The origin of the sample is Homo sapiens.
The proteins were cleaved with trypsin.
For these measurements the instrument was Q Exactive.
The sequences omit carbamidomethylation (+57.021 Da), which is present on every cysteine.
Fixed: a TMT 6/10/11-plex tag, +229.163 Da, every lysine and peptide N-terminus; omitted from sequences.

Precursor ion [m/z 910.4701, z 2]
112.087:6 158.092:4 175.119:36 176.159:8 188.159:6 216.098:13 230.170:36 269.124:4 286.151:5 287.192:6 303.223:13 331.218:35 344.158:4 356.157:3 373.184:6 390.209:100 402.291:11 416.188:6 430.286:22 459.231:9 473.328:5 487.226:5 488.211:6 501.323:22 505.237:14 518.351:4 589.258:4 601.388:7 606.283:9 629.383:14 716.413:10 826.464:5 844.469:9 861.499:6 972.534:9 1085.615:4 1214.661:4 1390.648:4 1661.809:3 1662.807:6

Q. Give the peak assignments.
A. 112.087 = immonium R-NH3, 158.092 = y(1)-NH3, 175.119 = y(1), 216.098 = internal QS, 230.170 = tag ion, 286.151 = y(2)-NH3, 303.223 = a(1), 331.218 = b(1), 344.158 = internal QSQ, 373.184 = y(3)-NH3, 390.209 = y(3), 402.291 = a(2), 430.286 = b(2), 473.328 = a(3), 487.226 = y(4)-H2O, 488.211 = y(4)-NH3, 501.323 = b(3), 505.237 = y(4), 589.258 = y(5)-NH3, 601.388 = a(4), 606.283 = y(5), 629.383 = b(4), 716.413 = b(5), 826.464 = b(6)-H2O, 844.469 = b(6), 972.534 = b(7), 1085.615 = b(8), 1214.661 = b(9), 1390.648 = y(12)

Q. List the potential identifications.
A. TVAQSQQLETN(deam)SQR (confident, 99%)

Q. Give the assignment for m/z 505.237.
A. m/z 505.237 is labelled y(4), which refers to the last 4 residues (NSQR), charge 1+.